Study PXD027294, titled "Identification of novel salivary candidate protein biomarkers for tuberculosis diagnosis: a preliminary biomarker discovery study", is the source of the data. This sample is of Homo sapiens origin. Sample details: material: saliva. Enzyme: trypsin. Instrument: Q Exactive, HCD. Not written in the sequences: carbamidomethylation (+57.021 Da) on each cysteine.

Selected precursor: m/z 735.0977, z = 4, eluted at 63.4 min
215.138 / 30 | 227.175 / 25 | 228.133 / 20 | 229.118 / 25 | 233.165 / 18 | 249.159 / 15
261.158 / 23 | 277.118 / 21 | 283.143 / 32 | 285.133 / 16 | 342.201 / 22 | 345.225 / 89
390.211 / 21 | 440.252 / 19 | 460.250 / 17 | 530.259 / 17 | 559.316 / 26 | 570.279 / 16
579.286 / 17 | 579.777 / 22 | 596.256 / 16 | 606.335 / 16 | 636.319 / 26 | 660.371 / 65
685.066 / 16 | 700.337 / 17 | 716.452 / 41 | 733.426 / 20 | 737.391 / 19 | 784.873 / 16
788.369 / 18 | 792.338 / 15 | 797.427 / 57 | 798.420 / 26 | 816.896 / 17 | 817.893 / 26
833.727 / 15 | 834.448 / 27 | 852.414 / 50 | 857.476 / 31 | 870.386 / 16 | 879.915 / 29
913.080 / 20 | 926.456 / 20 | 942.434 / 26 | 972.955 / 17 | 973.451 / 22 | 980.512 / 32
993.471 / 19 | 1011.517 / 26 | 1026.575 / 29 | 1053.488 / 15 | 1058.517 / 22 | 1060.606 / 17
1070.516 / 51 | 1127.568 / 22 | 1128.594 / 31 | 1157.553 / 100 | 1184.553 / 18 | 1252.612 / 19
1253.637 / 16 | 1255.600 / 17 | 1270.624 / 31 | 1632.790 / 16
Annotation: 345.225: y3 +GIR, 460.250: y4 +D, 559.316: y5 +V, 660.371: y6 +T, 797.427: y7 +H, 926.456: y8 +E, 1070.516: y10 +GS, 1157.553: y11 +S, 579.286: y11^2, 1270.624: y12 +I, 700.337: y13^2 +E, 879.915: y18^2, 972.955: y19^2 +W, 993.471: b8, 390.211: y7-18^2, 1053.488: y10-17, 570.279: y11-18^2, 1252.612: y12-18, 973.451: y19^2 isotope
Peptide: IAQQMHFHWGGASSEISGSEHTVDGIR (0.90)
Formula: C126H189N39O41S; Monoisotopic mass: 2936.3624 Da; Mass error: -0.2 ppm; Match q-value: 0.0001; Taxon: Homo sapiens; Measured neutral mass: 2936.362 Da; Cleavage: one end was not made by the enzyme; Residues the ladder does not order: I1-H8, G10-S14, G18-S19, G25-R27